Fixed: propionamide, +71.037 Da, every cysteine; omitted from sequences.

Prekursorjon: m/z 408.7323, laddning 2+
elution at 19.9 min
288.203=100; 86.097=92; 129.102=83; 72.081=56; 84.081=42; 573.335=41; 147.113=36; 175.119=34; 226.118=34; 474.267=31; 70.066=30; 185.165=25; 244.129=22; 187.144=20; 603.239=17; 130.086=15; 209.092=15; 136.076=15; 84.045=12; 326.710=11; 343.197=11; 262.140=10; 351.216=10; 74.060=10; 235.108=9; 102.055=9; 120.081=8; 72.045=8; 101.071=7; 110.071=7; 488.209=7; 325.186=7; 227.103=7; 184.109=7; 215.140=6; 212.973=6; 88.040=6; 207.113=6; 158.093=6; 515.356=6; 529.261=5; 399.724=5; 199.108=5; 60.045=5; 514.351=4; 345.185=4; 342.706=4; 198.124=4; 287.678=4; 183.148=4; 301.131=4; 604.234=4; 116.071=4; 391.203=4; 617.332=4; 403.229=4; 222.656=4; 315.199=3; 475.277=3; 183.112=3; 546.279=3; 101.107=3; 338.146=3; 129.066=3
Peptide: DKVADLR
Conf.: highly likely
Modified residues: none
Cleavages seen: 6 of 6
Neutral mass: 815.450 Da
Peak annotations: 72.081 is imm. V, 84.081 is imm. K-NH3, 86.097 is imm. L/I, 88.040 is a1, 101.107 is imm. K, 158.093 is y1-NH3, 175.119 is y1, 199.108 is b4-NH3++, 226.118 is b2-H2O, 227.103 is b2-NH3, 244.129 is b2, 288.203 is y2, 315.199 is a3, 325.186 is b3-H2O, 342.706 is y6-NH3++, 343.197 is b3, 351.216 is y6++, 399.724 is precursor-H2O++, 403.229 is y3, 474.267 is y4, 529.261 is b5, 573.335 is y5

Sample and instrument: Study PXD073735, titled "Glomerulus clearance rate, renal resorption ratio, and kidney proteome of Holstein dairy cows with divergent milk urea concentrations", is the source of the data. Sample: Bos taurus. Recorded for this sample: strain: German Holstein; material: kidney cortex and medulla; medium: total mixed ration, 15% crude protein. Proteins were subjected to digestion with trypsin. The instrument was Q Exactive HF.